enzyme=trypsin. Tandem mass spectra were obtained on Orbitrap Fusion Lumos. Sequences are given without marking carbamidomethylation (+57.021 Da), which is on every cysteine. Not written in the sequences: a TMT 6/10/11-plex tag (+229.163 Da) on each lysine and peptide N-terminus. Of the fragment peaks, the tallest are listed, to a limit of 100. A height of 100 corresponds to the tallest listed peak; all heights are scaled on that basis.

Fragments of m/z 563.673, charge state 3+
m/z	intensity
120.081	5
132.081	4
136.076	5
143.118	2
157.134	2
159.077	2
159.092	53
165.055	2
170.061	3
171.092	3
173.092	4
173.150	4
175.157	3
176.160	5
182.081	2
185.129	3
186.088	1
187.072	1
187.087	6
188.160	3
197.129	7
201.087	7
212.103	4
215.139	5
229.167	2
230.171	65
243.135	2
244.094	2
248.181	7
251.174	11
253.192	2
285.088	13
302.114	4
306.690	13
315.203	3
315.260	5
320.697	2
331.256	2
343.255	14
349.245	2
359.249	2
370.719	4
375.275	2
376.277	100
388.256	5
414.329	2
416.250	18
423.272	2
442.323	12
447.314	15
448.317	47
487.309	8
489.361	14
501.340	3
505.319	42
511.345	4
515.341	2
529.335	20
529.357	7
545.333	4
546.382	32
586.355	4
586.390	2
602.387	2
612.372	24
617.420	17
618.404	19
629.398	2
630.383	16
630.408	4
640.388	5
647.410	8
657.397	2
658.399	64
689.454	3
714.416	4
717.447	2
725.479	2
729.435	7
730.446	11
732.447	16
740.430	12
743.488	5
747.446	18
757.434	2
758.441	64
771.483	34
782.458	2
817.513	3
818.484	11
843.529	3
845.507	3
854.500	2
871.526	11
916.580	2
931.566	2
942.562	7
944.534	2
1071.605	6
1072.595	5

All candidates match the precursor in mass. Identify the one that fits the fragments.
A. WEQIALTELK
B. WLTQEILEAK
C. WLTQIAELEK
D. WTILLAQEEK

C, that is, WLTQIAELEK.

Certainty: firm, 99%
Ions assigned: int. IA-CO at 157.134 | W immonium at 159.092 | int. AE-CO at 173.092 | int. IA at 185.129 | int. LT-H2O at 197.129 | int. AE at 201.087 | int. LT at 215.139 | cleaved tag at 230.171 | int. EL at 243.135 | y1-NH3 at 359.249 | y1 at 376.277 | a1 at 388.256 | b1 at 416.250 | y2-H2O at 487.309 | a2 at 501.340 | y2 at 505.319 | b2 at 529.335 | a3 at 602.387 | b3-H2O at 612.372 | y3 at 618.404 | b3 at 630.383 | y4-H2O at 729.435 | a4 at 730.446 | b4-H2O at 740.430 | y4 at 747.446 | b4 at 758.441 | y5 at 818.484 | a5 at 843.529 | b5-NH3 at 854.500 | b5 at 871.526 | y6 at 931.566 | b6 at 942.562 | b7 at 1071.605